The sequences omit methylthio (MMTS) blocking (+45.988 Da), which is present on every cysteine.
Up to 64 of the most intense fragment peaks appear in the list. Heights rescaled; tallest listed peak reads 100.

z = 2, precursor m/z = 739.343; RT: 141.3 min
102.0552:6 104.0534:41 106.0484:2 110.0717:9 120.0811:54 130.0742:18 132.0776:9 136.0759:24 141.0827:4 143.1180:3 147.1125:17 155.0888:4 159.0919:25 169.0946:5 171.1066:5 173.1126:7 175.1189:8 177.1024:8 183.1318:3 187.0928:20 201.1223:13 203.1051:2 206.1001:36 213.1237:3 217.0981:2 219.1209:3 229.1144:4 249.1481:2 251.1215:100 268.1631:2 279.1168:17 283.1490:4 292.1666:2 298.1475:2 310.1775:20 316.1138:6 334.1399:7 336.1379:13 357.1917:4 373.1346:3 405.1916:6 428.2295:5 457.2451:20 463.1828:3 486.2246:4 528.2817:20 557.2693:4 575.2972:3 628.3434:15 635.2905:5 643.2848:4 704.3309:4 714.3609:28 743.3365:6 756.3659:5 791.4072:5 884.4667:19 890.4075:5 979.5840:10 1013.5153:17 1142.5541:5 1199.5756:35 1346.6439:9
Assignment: MFGEEGIWAFYK (0.99)
Mods: none | Cleavages seen: 10 of 11 | Measured neutral mass: 1476.671 Da
Peak identities:
m/z 147.1125: y1+
m/z 310.1775: y2+
m/z 457.2451: y3+
m/z 528.2817: y4+
m/z 714.3609: y5+
m/z 884.4667: y7+
m/z 1013.5153: y8+
m/z 1142.5541: y9+
m/z 1199.5756: y10+
m/z 1346.6439: y11+
m/z 279.1168: b2+
m/z 336.1379: b3+
m/z 292.1666: y2-H2O+
m/z 251.1215: a2+
m/z 316.1138: int(GEE)
m/z 334.1399: int(FGE)
m/z 357.1917: int(GIW)
m/z 373.1346: int(GEEG)
m/z 405.1916: int(WAF)
m/z 428.2295: int(GIWA)
m/z 463.1828: int(FGEE)
m/z 102.0552: imm E
m/z 104.0534: imm M
m/z 120.0811: imm F
m/z 136.0759: imm Y
m/z 159.0919: imm W

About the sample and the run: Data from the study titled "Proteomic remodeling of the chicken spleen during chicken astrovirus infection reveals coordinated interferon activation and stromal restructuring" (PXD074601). The sample is from Gallus gallus. The sample: strain: specific-pathogen-free White Leghorn; material: spleen; time: 4 days post-infection. The digest was prepared with trypsin. MS instrument: Q Exactive.